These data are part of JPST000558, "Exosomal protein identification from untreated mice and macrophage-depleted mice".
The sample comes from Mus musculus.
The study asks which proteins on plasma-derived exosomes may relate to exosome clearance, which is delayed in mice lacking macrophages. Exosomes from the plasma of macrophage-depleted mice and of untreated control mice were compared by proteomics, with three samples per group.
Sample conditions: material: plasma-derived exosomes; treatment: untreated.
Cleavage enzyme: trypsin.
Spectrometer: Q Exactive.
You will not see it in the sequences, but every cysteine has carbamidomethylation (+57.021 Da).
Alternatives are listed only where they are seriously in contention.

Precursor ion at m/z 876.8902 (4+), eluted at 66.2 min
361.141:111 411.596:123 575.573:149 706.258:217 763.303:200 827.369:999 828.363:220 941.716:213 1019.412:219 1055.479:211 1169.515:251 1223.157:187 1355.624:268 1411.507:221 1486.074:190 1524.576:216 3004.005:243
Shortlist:
1. DEPNNHGSGEDCVIILDNGLWNDISCQASFK (60%)
Fragment ions: [(706.258, "b13(2+)"), (827.369, "y7"), (1055.479, "y9"), (1169.515, "y10"), (1411.507, "b13"), (1524.576, "b14")]